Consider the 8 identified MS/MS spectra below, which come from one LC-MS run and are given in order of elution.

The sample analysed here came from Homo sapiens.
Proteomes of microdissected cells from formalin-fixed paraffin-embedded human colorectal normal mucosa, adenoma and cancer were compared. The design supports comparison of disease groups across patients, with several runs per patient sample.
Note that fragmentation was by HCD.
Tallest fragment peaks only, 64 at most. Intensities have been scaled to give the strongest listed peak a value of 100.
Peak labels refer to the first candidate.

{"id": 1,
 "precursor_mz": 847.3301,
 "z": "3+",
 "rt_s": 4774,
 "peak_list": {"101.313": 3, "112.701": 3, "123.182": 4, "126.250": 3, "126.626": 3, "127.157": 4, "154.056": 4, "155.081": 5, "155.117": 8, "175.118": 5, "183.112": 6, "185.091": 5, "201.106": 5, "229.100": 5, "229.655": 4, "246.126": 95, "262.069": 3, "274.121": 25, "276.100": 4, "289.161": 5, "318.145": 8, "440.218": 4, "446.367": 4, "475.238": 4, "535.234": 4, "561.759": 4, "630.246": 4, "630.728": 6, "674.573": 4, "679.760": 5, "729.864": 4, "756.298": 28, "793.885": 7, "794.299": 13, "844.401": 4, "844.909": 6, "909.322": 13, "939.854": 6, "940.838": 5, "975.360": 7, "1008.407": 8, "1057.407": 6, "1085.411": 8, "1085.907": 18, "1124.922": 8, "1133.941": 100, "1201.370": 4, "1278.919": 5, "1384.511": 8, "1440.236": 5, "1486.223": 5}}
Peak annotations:
175.12 y1 +R
289.16 y2 +N
794.30 y6
909.32 y7 +D
1008.41 y8 +V
1384.51 y11 +C[Carbamidomethyl]TD
939.85 y16 2+
975.36 y17 2+ +A
1085.41 y19 2+ +GY
1133.94 y20 2+ +P
756.30 y20 3+
274.12 b2 +C[Carbamidomethyl]L
1124.92 y20-H2O 2+
246.13 a2
155.08 internal PG
318.15 internal PGY
1085.91 y19 2+ isotope
Match: C[Carbamidomethyl]LPGYAGDGHQC[Carbamidomethyl]TDVDEC[Carbamidomethyl]SENR
Certainty: probable
Measured neutral mass: 2538.968 Da
Order taken from the database: C1-L2, G4-Y5, G7-Q11, C12-D14, E17-E20

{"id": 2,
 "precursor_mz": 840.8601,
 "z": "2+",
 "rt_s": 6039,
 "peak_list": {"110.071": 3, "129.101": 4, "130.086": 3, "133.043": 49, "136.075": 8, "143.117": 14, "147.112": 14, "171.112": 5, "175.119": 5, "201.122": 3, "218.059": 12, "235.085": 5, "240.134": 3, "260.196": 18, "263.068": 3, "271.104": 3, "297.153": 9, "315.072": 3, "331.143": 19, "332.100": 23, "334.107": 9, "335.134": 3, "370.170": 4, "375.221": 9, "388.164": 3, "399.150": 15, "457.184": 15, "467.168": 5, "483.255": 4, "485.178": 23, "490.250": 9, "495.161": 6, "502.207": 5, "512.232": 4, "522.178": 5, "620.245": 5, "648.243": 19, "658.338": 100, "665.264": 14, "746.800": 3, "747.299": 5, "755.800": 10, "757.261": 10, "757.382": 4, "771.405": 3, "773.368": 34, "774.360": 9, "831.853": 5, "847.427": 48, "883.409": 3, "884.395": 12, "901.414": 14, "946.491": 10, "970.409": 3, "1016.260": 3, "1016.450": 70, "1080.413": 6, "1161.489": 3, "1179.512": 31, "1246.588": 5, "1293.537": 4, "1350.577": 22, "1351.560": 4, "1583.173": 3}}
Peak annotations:
147.11 y1 +K
260.20 y2 +L
375.22 y3 +D
490.25 y4 +D
658.34 y6 +PA
773.37 y7 +D
1016.45 y9 +N[Deamidated]Q
1179.51 y10 +Y
1350.58 y12 +GN
755.80 y13 2+ +C[Carbamidomethyl]
171.11 b2 +GL
331.14 b3 +C[Carbamidomethyl]
388.16 b4 +G
502.21 b5 +N
665.26 b6 +Y
129.10 y1-H2O
130.09 y1-NH3
883.41 y8-H2O
884.40 y8-NH3
746.80 y13-H2O 2+
747.30 y13-NH3 2+
485.18 b5-NH3
648.24 b6-NH3
143.12 a2
831.85 p-H2O 2+
218.06 internal C[Carbamidomethyl]G
332.10 internal C[Carbamidomethyl]GN
335.13 internal GNY
399.15 internal DPAD
495.16 internal C[Carbamidomethyl]GNY
512.23 internal PADDL
522.18 internal YN[Deamidated]QD
133.04 imm(C(cam))
136.08 imm(Y)
Match: GLC[Carbamidomethyl]GNYN[Deamidated]QDPADDLK
Certainty: secure
Measured neutral mass: 1679.706 Da
Order taken from the database: G1-L2, N7-Q8, P10-A11

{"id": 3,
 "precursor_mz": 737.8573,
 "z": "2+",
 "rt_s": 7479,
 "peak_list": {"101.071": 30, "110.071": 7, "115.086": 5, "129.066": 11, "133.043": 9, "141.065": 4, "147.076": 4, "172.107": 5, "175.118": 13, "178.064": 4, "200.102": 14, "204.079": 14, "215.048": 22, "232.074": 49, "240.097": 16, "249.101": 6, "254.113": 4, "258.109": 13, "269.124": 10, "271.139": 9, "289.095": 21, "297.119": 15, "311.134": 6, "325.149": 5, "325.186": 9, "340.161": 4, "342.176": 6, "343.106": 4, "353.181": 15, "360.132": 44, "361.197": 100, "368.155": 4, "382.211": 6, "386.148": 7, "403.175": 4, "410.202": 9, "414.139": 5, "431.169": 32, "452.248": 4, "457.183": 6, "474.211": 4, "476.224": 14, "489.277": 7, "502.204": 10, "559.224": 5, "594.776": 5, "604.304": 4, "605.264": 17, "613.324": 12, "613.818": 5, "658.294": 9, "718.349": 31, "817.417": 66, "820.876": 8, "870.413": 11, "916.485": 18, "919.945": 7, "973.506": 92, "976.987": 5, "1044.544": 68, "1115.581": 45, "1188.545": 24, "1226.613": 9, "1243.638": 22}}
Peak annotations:
175.12 y1 +R
361.20 y2 +W
476.22 y3 +D
605.26 y4 +E
718.35 y5 +I
817.42 y6 +V
916.49 y7 +V
973.51 y8 +G
1044.54 y9 +A
1115.58 y10 +A
1243.64 y11 +Q
232.07 b2 +AC[Carbamidomethyl]
360.13 b3 +Q
431.17 b4 +A
502.20 b5 +A
559.22 b6 +G
658.29 b7 +V
1226.61 y11-NH3
613.32 y11-H2O 2+
343.11 b3-NH3
414.14 b4-NH3
204.08 a2
403.18 a4
474.21 a5
129.07 internal AG
172.11 internal QA-CO
200.10 internal QA
271.14 internal QAA
289.10 internal C[Carbamidomethyl]Q
101.07 imm(Q)
133.04 imm(C(cam))
Match: AC[Carbamidomethyl]QAAGVVIEDWR
Certainty: secure
Measured neutral mass: 1473.700 Da
Order taken from the database: A1-C2

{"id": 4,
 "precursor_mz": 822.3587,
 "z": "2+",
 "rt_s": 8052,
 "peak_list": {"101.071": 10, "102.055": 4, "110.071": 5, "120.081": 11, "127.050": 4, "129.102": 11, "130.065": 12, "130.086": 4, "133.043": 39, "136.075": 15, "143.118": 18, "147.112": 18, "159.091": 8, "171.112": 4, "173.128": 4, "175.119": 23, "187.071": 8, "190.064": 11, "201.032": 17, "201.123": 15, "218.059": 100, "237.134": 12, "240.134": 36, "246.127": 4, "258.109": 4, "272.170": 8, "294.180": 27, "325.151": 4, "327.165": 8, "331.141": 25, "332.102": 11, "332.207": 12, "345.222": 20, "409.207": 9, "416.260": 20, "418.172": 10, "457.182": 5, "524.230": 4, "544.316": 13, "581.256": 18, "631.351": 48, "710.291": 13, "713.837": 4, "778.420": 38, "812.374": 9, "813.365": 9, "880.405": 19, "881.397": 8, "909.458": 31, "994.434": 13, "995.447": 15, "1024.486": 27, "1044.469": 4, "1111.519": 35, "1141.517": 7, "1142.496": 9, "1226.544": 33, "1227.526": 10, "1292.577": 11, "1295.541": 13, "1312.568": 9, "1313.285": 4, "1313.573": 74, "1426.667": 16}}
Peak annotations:
175.12 y1 +R
345.22 y3 +GL
416.26 y4 +A
544.32 y5 +Q
631.35 y6 +S
778.42 y7 +F
909.46 y8 +M
1024.49 y9 +D
1111.52 y10 +S
1226.54 y11 +D
1313.57 y12 +S
1426.67 y13 +L
713.84 y13 2+
218.06 b2 +GC[Carbamidomethyl]
331.14 b3 +L
418.17 b4 +S
190.06 a2
173.13 internal LS-CO
201.12 internal LS
101.07 imm(Q)
120.08 imm(F)
133.04 imm(C(cam))
Match: GC[Carbamidomethyl]LSDSDMFSQAGLR
Certainty: secure
Measured neutral mass: 1642.703 Da
Order taken from the database: G1-C2, G13-L14
Probably mixed in: GLC[Carbamidomethyl]GNFNGLEGDDFK (2+), giving y1 147.11, b2 171.11, y2 294.18, y3 409.21, y4 524.23, y5 581.26, y8 880.41, y10 1141.52

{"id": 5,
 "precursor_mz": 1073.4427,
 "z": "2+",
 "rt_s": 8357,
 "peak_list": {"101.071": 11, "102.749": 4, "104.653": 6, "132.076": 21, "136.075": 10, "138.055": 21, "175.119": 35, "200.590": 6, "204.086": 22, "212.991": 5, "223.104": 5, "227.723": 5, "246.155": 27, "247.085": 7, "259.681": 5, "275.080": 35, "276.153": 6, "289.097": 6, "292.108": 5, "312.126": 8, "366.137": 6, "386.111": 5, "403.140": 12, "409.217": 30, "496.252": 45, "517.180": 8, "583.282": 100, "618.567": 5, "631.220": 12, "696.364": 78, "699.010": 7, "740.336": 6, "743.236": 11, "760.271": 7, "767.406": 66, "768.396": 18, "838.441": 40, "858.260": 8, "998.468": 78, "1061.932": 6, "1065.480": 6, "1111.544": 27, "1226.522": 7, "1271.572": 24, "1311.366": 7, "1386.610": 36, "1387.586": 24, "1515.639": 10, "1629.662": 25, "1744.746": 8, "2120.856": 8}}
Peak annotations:
175.12 y1 +R
246.16 y2 +A
409.22 y3 +Y
496.25 y4 +S
583.28 y5 +S
696.36 y6 +L
767.41 y7 +A
838.44 y8 +A
998.47 y9 +C[Carbamidomethyl]
1111.54 y10 +L
1271.57 y11 +C[Carbamidomethyl]
1386.61 y12 +D
1515.64 y13 +E
275.08 b2 +NC[Carbamidomethyl]
403.14 b3 +Q
517.18 b4 +N
631.22 b5 +N
760.27 b6 +E
386.11 b3-NH3
743.24 b6-NH3
858.26 b7-NH3
247.09 a2
289.10 internal C[Carbamidomethyl]Q
101.07 imm(Q)
136.08 imm(Y)
Match: NC[Carbamidomethyl]QNNEDC[Carbamidomethyl]LC[Carbamidomethyl]AALSSYAR
Certainty: secure
Measured neutral mass: 2144.871 Da
Order taken from the database: N1-C2

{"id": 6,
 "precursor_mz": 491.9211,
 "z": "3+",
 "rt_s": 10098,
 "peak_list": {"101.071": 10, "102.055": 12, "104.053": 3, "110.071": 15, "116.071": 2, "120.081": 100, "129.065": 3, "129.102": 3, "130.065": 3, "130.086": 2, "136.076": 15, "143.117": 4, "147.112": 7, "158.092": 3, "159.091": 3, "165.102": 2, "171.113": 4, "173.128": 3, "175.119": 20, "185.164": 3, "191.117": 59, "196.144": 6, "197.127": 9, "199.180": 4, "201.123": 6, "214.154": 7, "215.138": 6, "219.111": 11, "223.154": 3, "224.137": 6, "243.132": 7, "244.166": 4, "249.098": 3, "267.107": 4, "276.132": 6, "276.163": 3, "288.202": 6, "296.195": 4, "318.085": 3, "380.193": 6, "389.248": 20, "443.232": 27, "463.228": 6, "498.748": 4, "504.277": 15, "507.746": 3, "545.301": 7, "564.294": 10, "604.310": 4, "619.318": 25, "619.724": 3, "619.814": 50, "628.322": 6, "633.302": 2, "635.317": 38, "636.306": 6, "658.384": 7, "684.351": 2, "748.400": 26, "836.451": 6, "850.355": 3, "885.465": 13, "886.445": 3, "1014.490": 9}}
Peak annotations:
175.12 y1 +R
276.16 y2 +T
389.25 y3 +L
504.28 y4 +D
635.32 y5 +M
748.40 y6 +I
885.47 y7 +H
443.23 y7 2+
1014.49 y8 +E
507.75 y8 2+
564.29 y9 2+ +L
628.32 y10 2+ +Q
219.11 b2 +AF
158.09 y1-NH3
498.75 y8-H2O 2+
619.32 y10-H2O 2+
619.81 y10-NH3 2+
191.12 a2
197.13 internal LT-H2O
215.14 internal LT
243.13 internal LE
249.10 internal EH-H2O
267.11 internal EH
276.13 internal FQ
380.19 internal LEH
101.07 imm(Q)
102.06 imm(E)
104.05 imm(M)
110.07 imm(H)
120.08 imm(F)
Match: AFQLEHIMDLTR
Certainty: secure
Measured neutral mass: 1472.741 Da
Order taken from the database: A1-F2

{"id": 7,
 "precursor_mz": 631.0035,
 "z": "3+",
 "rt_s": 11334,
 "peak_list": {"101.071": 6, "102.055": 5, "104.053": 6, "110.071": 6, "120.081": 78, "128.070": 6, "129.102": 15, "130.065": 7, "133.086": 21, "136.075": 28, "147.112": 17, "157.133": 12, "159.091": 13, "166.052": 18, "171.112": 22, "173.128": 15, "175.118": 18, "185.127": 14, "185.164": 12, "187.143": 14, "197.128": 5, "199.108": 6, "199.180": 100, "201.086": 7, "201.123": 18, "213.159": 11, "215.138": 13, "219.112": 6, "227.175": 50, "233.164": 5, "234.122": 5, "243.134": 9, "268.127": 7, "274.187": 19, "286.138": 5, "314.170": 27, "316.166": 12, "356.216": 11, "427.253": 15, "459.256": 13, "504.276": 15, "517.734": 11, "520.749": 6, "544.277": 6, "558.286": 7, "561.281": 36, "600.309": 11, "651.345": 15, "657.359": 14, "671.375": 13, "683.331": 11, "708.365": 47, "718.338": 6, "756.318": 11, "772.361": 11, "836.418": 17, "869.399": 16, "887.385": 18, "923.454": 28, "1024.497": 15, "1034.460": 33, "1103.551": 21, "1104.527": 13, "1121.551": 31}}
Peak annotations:
175.12 y1 +R
274.19 y2 +V
504.28 y4 +TE
651.35 y5 +F
708.37 y6 +G
836.42 y7 +Q
923.45 y8 +S
1024.50 y9 +T
1121.55 y10 +P
561.28 y10 2+
227.18 b2 +IL
356.22 b3 +E
427.25 b4 +A
671.38 b6 +LM
1103.55 y10-H2O
1104.53 y10-NH3
199.18 a2
157.13 internal AL-CO
171.11 internal PT-CO
185.13 internal AL
197.13 internal VP
199.11 internal PT
201.09 internal EA
215.14 internal LE-CO
243.13 internal LE
268.13 internal PTS-H2O
286.14 internal PTS
314.17 internal LEA
316.17 internal ALM
101.07 imm(Q)
102.06 imm(E)
104.05 imm(M)
120.08 imm(F)
Match: ILEALMVPTSQGFTEVR
Certainty: secure
Measured neutral mass: 1889.989 Da
Order taken from the database: L5-M6, T14-E15

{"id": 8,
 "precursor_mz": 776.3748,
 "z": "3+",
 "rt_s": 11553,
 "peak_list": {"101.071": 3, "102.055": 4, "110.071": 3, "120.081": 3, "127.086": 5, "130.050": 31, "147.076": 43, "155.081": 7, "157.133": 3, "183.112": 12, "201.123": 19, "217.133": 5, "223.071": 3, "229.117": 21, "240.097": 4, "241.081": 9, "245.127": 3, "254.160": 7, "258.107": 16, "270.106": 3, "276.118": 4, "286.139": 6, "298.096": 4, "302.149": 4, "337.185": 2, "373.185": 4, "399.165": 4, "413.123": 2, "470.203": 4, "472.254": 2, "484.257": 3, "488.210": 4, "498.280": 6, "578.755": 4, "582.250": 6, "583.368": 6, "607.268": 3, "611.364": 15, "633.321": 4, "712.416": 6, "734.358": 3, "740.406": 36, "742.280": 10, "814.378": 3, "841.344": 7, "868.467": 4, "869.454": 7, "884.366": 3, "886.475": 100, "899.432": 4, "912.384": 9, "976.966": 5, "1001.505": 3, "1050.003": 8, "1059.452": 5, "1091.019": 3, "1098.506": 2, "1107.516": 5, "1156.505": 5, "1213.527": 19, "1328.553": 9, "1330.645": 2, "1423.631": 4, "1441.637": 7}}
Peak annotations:
147.08 y1 +Q
276.12 y2 +E
633.32 y5 +PFL
886.48 y7 +PR
1001.51 y8 +D
734.36 y12 2+
814.38 y13 2+ +C[Carbamidomethyl]
899.43 y15 2+ +AV
1050.00 y18 2+ +GPF
1107.52 y19 2+ +D
229.12 b2 +LD
286.14 b3 +G
1213.53 b11
607.27 b11 2+
1441.64 b13 +LD
1091.02 b19 2+
130.05 y1-NH3
258.11 y2-H2O
868.47 y7-H2O
869.45 y7-NH3
1098.51 y19-H2O 2+
1423.63 b13-H2O
201.12 a2
127.09 internal GP-CO
155.08 internal GP
217.13 internal PF-CO
245.13 internal PF
254.16 internal PR
270.11 internal DGP
298.10 internal C[Carbamidomethyl]H
302.15 internal GPF
373.19 internal GPFA
413.12 internal C[Carbamidomethyl]HD
498.28 internal PRPF
611.36 internal PRPFL
740.41 internal PRPFLE
101.07 imm(Q)
102.06 imm(E)
110.07 imm(H)
120.08 imm(F)
Match: LDGPFAVC[Carbamidomethyl]HDTLDPRPFLEQ
Certainty: secure
Measured neutral mass: 2326.103 Da
Order taken from the database: P4-F5, A6-V7, H9-T11, P14-R15, P16-L18